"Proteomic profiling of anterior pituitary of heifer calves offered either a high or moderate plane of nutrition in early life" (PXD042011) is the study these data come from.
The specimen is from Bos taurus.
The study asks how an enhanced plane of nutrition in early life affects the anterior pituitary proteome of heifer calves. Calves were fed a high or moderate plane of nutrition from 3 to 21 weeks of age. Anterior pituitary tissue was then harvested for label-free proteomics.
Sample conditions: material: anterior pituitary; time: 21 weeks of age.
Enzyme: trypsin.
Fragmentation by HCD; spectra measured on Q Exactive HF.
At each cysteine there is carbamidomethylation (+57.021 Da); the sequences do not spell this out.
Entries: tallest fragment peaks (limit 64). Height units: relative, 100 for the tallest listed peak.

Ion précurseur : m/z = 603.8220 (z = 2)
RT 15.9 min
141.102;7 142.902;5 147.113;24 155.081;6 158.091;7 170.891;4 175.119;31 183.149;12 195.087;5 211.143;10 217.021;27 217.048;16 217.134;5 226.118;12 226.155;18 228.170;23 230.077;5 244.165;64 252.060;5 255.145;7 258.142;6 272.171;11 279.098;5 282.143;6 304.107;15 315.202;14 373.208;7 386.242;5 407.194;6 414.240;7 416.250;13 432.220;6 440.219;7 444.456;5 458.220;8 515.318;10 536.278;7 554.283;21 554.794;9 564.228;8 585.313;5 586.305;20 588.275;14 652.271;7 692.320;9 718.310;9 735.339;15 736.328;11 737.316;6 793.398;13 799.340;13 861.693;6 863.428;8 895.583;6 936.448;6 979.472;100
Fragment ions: 147.113 [y1 +K], 244.165 [y2 +P], 315.202 [y3 +A], 416.250 [y4 +T], 515.318 [y5 +V], 979.472 [y9], 554.283 [y10^2 +K], 228.170 [b2 +VK], 692.320 [b6], 226.155 [y2-H2O], 211.143 [b2-NH3], 279.098 [internal YD]
Call: VKGEYDVTAPK
Confidence in the match: almost certain
PTMs: none
Molecular formula: C54H87N13O18
Calculated monoisotopic mass: 1205.6292 Da
Error: +0.2 ppm
Explained intensity: 44%
Bond coverage: 7 of 10
Protein: AHNAK nucleoprotein (AHNAK, A0A3Q1NE82)
Position in protein: 713-723
Protein's organism: Bos taurus
Neutral mass: 1205.629 Da